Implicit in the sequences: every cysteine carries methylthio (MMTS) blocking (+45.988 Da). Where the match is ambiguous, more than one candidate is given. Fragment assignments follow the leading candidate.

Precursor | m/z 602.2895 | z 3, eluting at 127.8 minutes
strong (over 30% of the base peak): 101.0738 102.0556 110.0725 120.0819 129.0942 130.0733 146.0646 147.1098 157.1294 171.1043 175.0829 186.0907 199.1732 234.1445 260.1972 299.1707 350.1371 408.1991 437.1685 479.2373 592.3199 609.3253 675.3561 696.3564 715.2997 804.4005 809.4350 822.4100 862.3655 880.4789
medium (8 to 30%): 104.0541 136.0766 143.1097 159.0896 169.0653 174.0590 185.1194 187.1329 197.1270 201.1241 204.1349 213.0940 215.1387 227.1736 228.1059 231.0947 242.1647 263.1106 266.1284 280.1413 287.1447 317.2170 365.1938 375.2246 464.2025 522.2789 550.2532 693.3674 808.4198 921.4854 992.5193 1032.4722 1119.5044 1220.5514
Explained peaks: immonium M at 104.05; immonium H at 110.07; immonium F at 120.08; a1 at 146.06; b1 at 174.06; y2 at 234.14; b2 at 287.14; y4 at 464.20; y7 at 715.30; y8 at 862.37; y10 at 1032.47; y11 at 1119.50; y12 at 1220.55
Candidates, best first:
1. [+42.0106]-MIGQITSGLFGGHDDSK - 99%
Molecular formula: C77H121N21O27S; Calculated monoisotopic mass: 1803.8461 Da; Mass error: +0.3 ppm; Explained intensity: 18%; Backbone bonds with an ion: 9 of 16; Precursor neutral mass: 1803.847 Da; Order not shown by the fragments: G3-I5, G8-L9, G11-H13, S16-K17

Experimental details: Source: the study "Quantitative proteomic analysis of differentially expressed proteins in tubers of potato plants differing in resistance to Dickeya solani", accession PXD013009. This one is from Solanum tuberosum. The study compares tuber proteomes of potato cultivars and diploid Solanum hybrid clones that are highly resistant or susceptible to the soft-rot bacterium Dickeya solani. Tubers were wounded and inoculated with bacteria, mock-inoculated with water, or left intact, and sampled 8 hours later for label-free proteomics. Experimental condition: material: tuber tissue. Protease used: trypsin. Instrument used: Q Exactive.